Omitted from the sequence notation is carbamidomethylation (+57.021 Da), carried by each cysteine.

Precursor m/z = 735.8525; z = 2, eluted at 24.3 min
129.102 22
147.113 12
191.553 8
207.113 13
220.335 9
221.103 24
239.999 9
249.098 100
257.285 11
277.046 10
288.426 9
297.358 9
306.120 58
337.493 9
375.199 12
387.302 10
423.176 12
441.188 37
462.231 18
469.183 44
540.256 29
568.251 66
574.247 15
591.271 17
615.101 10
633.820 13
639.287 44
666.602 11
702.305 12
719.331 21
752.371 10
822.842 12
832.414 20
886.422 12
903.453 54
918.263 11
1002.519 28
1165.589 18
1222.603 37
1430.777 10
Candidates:
  HE[Dehydrated]GYVALQESNNK (0.90)
Theoretical neutral mass: 1469.6899 Da | Matched intensity: 80% | Backbone bonds with an ion: 10 of 12 | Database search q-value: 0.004 | Protein match: YD repeat-containing protein (Fjoh_3729, A5FDH8) | Residues: 1439-1451 | Species: Flavobacterium johnsoniae | Neutral mass: 1469.690 Da | Residues whose order the peaks leave open: H1-E2
Annotation: [(147.11, "y1"), (375.20, "y3"), (462.23, "y4"), (591.27, "y5"), (719.33, "y6"), (832.41, "y7"), (903.45, "y8"), (1002.52, "y9"), (1165.59, "y10"), (1222.60, "y11"), (249.10, "b2"), (306.12, "b3"), (469.18, "b4"), (568.25, "b5"), (639.29, "b6"), (752.37, "b7"), (129.10, "y1-H2O"), (574.25, "y5-NH3"), (702.31, "y6-NH3"), (886.42, "y8-NH3"), (221.10, "a2"), (441.19, "a4"), (540.26, "a5")]

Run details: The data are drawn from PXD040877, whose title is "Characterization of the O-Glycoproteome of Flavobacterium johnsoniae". Biological source: Flavobacterium johnsoniae UW101. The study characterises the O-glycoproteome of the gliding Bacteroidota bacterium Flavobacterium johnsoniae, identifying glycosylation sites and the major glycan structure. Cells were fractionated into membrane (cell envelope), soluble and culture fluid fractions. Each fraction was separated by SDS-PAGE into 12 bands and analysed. Proteolytic enzyme: trypsin. Instrument: Orbitrap Fusion Lumos.